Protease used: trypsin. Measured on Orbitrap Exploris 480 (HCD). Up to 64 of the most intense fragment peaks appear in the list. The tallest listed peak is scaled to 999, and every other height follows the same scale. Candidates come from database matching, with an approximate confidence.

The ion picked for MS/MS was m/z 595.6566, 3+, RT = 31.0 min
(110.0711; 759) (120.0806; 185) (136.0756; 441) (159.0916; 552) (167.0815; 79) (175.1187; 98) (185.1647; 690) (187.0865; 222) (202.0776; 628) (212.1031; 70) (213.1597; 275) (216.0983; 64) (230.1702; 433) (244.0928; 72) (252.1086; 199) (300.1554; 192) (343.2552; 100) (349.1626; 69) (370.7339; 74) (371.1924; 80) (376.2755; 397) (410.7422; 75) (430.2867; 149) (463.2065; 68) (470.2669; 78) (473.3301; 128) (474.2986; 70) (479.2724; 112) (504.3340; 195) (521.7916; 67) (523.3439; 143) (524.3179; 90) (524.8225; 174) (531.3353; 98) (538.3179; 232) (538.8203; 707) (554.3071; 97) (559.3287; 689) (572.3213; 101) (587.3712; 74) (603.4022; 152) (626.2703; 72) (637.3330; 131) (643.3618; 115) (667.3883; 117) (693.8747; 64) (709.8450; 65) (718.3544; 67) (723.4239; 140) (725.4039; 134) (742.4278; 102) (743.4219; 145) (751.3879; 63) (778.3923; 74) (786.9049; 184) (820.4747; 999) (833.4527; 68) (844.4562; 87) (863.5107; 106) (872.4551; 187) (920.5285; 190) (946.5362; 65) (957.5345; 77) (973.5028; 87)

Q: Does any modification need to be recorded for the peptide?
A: Yes. On the peptide: a TMT 6/10/11-plex tag on K14.

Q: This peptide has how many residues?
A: Residues: 14.

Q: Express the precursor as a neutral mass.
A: From (m/z − 1.00728) × 3 we get 1783.948 Da.

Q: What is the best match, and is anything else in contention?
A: VLADLAMNHPEAFK[TMT6plex], 0.99

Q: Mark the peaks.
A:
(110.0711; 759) [imm H] (120.0806; 185) [imm F] (136.0756; 441) [n/a] (159.0916; 552) [n/a] (167.0815; 79) [n/a] (175.1187; 98) [n/a] (185.1647; 690) [a2] (187.0865; 222) [n/a] (202.0776; 628) [n/a] (212.1031; 70) [n/a] (213.1597; 275) [b2] (216.0983; 64) [n/a] (230.1702; 433) [tag ion] (244.0928; 72) [n/a] (252.1086; 199) [n/a] (300.1554; 192) [int. LAD] (343.2552; 100) [n/a] (349.1626; 69) [int. NHP] (370.7339; 74) [n/a] (371.1924; 80) [int. ADLA] (376.2755; 397) [y1] (410.7422; 75) [y5²⁺] (430.2867; 149) [n/a] (463.2065; 68) [n/a] (470.2669; 78) [y6-H2O²⁺] (473.3301; 128) [n/a] (474.2986; 70) [n/a] (479.2724; 112) [y6²⁺] (504.3340; 195) [n/a] (521.7916; 67) [n/a] (523.3439; 143) [y2] (524.3179; 90) [n/a] (524.8225; 174) [n/a] (531.3353; 98) [n/a] (538.3179; 232) [n/a] (538.8203; 707) [n/a] (554.3071; 97) [n/a] (559.3287; 689) [n/a] (572.3213; 101) [n/a] (587.3712; 74) [n/a] (603.4022; 152) [n/a] (626.2703; 72) [n/a] (637.3330; 131) [y9²⁺] (643.3618; 115) [n/a] (667.3883; 117) [n/a] (693.8747; 64) [y10²⁺] (709.8450; 65) [n/a] (718.3544; 67) [n/a] (723.4239; 140) [y4] (725.4039; 134) [n/a] (742.4278; 102) [n/a] (743.4219; 145) [n/a] (751.3879; 63) [y11²⁺] (778.3923; 74) [y12-NH3²⁺] (786.9049; 184) [y12²⁺] (820.4747; 999) [y5] (833.4527; 68) [n/a] (844.4562; 87) [n/a] (863.5107; 106) [n/a] (872.4551; 187) [n/a] (920.5285; 190) [n/a] (946.5362; 65) [n/a] (957.5345; 77) [y6] (973.5028; 87) [n/a]

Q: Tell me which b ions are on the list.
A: b2.

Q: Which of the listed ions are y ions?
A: y1, y2, y4, y5, y6, y9, y10, y11 and y12.